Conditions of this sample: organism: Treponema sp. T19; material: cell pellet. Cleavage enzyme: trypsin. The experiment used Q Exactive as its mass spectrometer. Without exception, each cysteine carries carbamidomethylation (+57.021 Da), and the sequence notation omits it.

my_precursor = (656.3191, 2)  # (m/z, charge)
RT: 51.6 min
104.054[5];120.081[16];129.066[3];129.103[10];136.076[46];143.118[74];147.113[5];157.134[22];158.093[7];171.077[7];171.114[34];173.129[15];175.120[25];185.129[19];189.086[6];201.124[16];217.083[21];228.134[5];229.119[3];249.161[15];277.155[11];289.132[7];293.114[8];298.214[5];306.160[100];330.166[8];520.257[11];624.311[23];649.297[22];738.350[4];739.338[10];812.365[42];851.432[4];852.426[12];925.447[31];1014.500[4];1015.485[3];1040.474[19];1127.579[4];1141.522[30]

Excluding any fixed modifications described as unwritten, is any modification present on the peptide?
No, none.

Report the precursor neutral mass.
M = (m/z − 1.00728) × 2 = 1310.624 Da.

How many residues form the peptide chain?
Residues: 11.

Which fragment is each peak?
y1 at 175.120 | y2 at 306.160 | y4 at 520.257 | y5 at 649.297 | y6 at 812.365 | y7 at 925.447 | y8 at 1040.474 | y9 at 1141.522 | b2 at 171.114 | y1-NH3 at 158.093 | y2-NH3 at 289.132 | a2 at 143.118 | VT-CO internal at 173.129 | TD-CO internal at 189.086 | VT internal at 201.124 | TD internal at 217.083 | DL internal at 229.119 | LY-CO internal at 249.161 | LY internal at 277.155 | YE internal at 293.114 | TDL internal at 330.166 | imm. M at 104.054 | imm. Y at 136.076

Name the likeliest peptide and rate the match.
AVTDLYEVDMR
Estimated probability: 99%

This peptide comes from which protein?
Flagellar filament outer layer protein FlaA (HMPREF9195_00015, A0AA87NS52, Treponema medium), residues 227 to 237.

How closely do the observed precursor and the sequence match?
The calculated m/z comes out at 656.3161, for an error of +4.6 ppm.

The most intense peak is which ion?
The ion y2 accounts for m/z 306.160: the last 2 residues (MR), charge 1+.

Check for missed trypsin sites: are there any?
None were missed.